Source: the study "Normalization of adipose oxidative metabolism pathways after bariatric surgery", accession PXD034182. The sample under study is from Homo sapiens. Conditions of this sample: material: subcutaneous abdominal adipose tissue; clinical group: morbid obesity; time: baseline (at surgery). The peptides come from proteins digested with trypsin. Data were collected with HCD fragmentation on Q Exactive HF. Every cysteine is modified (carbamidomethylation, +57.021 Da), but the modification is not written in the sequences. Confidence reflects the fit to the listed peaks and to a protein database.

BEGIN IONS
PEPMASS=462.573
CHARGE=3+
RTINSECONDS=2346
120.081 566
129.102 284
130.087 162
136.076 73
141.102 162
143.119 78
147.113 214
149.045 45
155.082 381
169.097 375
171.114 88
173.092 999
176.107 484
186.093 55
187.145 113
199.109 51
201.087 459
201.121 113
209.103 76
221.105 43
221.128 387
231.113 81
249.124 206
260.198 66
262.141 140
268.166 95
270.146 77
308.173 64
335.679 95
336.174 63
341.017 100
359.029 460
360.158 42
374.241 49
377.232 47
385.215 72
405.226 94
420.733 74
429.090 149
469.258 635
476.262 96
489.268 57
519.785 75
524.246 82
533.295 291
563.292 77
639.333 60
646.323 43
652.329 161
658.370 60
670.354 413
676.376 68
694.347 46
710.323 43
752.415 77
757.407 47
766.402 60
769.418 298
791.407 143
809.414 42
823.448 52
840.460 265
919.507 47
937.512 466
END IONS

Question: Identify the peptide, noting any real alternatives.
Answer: AEFTPAVHASLDK
Conf.: confident, 99%

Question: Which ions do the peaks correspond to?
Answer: 147.113 y1; 262.141 y2; 533.295 y5; 670.354 y6; 335.679 y6++; 769.418 y7; 385.215 y7++; 840.460 y8; 420.733 y8++; 937.512 y9; 469.258 y9++; 519.785 y10++; 201.087 b2; 129.102 y1-H2O; 130.087 y1-NH3; 919.507 y9-H2O; 173.092 a2; 141.102 internal PA-CO; 143.119 internal AV-CO; 169.097 internal PA; 171.114 internal AV; 199.109 internal TP; 209.103 internal HA; 221.128 internal FT-CO; 231.113 internal FT-H2O; 249.124 internal FT; 268.166 internal PAV; 270.146 internal TPA; 308.173 internal AVH; 405.226 internal PAVH; 476.262 internal PAVHA; 563.292 internal PAVHAS; 120.081 F immonium